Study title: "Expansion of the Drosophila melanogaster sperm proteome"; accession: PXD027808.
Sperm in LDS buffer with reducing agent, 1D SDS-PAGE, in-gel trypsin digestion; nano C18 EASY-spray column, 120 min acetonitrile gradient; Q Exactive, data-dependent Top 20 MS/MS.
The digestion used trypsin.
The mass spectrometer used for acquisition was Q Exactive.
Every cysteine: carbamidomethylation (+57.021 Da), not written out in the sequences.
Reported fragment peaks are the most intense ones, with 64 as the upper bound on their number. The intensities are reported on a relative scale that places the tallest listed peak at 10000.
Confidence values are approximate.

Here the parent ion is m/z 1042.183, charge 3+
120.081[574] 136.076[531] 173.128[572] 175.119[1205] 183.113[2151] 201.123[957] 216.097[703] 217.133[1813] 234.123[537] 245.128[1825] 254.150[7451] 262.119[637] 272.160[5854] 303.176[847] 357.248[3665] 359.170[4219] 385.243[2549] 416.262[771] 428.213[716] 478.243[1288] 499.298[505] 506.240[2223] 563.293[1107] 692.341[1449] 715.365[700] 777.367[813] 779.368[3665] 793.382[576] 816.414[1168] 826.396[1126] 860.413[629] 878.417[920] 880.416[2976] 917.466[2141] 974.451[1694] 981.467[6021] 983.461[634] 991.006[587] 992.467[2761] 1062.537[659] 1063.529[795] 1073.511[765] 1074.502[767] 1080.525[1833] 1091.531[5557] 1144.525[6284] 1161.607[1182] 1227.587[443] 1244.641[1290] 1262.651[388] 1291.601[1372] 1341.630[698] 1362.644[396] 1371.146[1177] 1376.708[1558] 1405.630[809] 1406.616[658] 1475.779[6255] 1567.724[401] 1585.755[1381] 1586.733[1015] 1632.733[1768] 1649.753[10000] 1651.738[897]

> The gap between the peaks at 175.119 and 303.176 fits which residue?
They sit 128.057 apart, and that matches glutamine (Q) (residue mass 128.059).

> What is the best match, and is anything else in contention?
LSALPSDKYSVTNVPFNFYTTSEM(ox)LQR (high, 99%)

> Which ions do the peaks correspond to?
Imm-F 120.081, Imm-Y 136.076, a2 173.128, y1 175.119, b2-H2O 183.113, b2 201.123, int. TN 216.097, int. PF-CO 217.133, int. FN-CO 234.123, int. PF 245.128, b3-H2O 254.150, int. FN 262.119, b3 272.160, y2 303.176, a4 357.248, int. PFN 359.170, b4 385.243, y3 416.262, int. PSDK 428.213, y4-CH4SO 499.298, int. PFNF 506.240, y4 563.293, y5 692.341, y6-CH4SO 715.365, y6 779.368, y7-CH4SO 816.414, y7 880.416, b17++ 917.466, y8 981.467, b18++ 991.006, b10 1062.537, b19-H2O++ 1063.529, y9-CH4SO 1080.525, y9 1144.525, b11 1161.607, y10-CH4SO 1227.587, b12-H2O 1244.641, b12 1262.651, y10 1291.601, y11-CH4SO 1341.630, b13 1376.708, y11 1405.630, b14 1475.779, y13-CH4SO 1585.755, y13-NH3 1632.733, y13 1649.753

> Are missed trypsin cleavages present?
1 skipped, after K8.